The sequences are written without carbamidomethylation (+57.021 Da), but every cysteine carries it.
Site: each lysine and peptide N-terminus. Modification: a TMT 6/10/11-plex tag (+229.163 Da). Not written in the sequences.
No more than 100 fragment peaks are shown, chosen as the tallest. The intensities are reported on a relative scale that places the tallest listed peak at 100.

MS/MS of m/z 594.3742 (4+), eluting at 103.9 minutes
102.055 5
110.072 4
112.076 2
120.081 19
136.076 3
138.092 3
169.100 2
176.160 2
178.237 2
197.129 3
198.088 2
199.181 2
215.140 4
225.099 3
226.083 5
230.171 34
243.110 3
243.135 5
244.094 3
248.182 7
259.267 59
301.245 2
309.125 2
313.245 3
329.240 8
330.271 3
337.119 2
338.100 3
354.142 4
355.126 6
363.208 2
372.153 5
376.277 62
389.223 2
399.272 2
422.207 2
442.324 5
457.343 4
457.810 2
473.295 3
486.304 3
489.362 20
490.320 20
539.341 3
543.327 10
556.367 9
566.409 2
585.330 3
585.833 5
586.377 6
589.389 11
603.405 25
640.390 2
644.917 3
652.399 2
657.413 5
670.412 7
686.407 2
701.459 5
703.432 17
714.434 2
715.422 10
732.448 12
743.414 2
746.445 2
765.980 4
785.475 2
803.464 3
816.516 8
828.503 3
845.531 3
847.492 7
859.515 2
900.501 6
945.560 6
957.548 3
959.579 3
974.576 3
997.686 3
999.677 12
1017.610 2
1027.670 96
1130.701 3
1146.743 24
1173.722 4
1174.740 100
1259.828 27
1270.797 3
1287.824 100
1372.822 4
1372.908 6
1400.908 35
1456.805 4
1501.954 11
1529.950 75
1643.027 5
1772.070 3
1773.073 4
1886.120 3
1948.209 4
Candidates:
1. VLNNKFLIELENLK (very high, 99%)
PTMs: only the fixed ones
Calculated monoisotopic mass: 2373.4604 Da
Precursor mass error: +3.1 ppm
Matched intensity: 72%
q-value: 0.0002
Source protein: Global transcriptional regulator CodY (codY, P39779)
Observed mass: 2373.468 Da
Assigned peaks: {"y1": 376.28, "y2": 489.36, "y3": 603.41, "y4": 732.45, "y5": 845.53, "y6": 974.58, "b1": 329.24, "b2": 442.32, "b3": 556.37, "b4": 670.41, "b5": 1027.67, "b6": 1174.74, "b7": 1287.82, "b8": 1400.91, "b9": 1529.95, "b10": 1643.03, "b11": 1772.07, "b12": 1886.12, "y3-NH3": 586.38, "y4-H2O": 714.43, "y4-NH3": 715.42, "y5-NH3": 828.50, "y6-NH3": 957.55, "b3-NH3": 539.34, "b4-H2O": 652.40, "b7-NH3": 1270.80, "a1": 301.25, "a5": 999.68, "a6": 1146.74, "a7": 1259.83, "a8": 1372.91, "a9": 1501.95, "int IE-CO": 215.14, "int EN-H2O": 226.08, "int IE": 243.14, "int EN": 244.09, "immonium E": 102.06, "immonium F": 120.08, "tag ion": 230.17, "b11 13C": 1773.07}

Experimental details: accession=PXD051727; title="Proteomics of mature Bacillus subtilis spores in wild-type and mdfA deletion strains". Biological source: Bacillus subtilis PY79. Sample conditions: strain: PY79; material: mature spores; extract: high pH reversed-phase peptide fraction; fraction: 7. The digestion used trypsin. Instrument = Orbitrap Fusion.